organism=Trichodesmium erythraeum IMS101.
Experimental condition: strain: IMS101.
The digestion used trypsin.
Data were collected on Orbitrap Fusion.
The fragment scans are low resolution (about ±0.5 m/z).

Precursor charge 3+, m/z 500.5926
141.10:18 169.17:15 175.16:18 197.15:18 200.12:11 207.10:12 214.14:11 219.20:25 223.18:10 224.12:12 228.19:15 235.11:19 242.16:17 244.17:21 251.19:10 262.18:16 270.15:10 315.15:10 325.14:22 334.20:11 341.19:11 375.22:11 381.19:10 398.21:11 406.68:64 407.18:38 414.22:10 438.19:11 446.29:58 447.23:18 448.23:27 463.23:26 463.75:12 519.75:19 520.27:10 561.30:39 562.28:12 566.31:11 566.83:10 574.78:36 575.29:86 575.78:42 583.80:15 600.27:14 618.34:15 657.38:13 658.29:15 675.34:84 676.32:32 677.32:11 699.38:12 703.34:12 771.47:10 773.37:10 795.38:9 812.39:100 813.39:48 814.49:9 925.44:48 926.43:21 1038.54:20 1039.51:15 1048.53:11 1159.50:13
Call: M[+15.9949]SVQLLHNDALSR - high
PTMs: oxidation on M1
Theoretical neutral mass: 1498.7562 Da
Error: -0.2 ppm
Share of listed intensity explained: 63%
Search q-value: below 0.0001
From protein: Glycogen synthase (glgA, Q113E3)
Residues: 330-342
Residues the ladder does not order: M1-S2
Marked peaks: [(175.16, "y1"), (207.10, "a2"), (235.11, "b2"), (244.17, "y2-18"), (262.18, "y2"), (334.20, "b3"), (375.22, "y3"), (406.68, "y7^2"), (446.29, "y4"), (447.23, "y4 isotope"), (463.23, "y8^2"), (519.75, "y9^2"), (561.30, "y5"), (562.28, "y5 isotope"), (574.78, "y10-18^2"), (575.29, "b5"), (583.80, "y10^2"), (657.38, "y6-18"), (658.29, "y6-17"), (675.34, "y6"), (676.32, "y6 isotope"), (795.38, "y7-17"), (812.39, "y7"), (813.39, "y7 isotope"), (925.44, "y8"), (926.43, "y8 isotope"), (1038.54, "y9"), (1039.51, "y9 isotope")]